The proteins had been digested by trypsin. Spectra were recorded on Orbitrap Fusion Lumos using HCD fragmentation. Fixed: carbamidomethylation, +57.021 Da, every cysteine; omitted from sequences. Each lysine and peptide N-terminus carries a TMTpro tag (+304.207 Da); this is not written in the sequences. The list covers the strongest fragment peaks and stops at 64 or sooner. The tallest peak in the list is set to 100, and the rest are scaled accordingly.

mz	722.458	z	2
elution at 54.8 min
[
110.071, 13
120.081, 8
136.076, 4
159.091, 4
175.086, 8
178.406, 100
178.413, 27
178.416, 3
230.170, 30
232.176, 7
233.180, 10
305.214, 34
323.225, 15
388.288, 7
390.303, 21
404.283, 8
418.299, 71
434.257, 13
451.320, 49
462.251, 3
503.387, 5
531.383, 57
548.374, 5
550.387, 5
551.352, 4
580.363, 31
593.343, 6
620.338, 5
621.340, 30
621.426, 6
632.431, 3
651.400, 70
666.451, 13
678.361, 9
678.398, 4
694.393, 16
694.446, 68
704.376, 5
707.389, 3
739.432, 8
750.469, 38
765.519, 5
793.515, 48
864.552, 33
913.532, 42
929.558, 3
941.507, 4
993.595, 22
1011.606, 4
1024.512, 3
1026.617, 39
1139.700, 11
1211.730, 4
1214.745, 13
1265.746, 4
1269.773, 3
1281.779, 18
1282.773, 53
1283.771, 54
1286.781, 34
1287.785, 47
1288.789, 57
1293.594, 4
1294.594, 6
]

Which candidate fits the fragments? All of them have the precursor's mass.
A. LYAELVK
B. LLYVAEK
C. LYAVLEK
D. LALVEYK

Option B: LLYVAEK. Number of matched b and y ions: 5 for A, 12 for B, 6 for C and 4 for D.

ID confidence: very high, 99%
Fragment assignments: 418.299: b1+, 651.400: y3+, 694.446: b3+, 531.383: b2+, 451.320: y1+, 793.515: b4+, 913.532: y5+, 1026.617: y6+, 750.469: y4+, 305.214: tag ion, 864.552: b5+, 580.363: y2+, 993.595: b6+, 390.303: a1+, 666.451: a3+, 765.519: a4+, 503.387: a2+, 136.076: imm. Y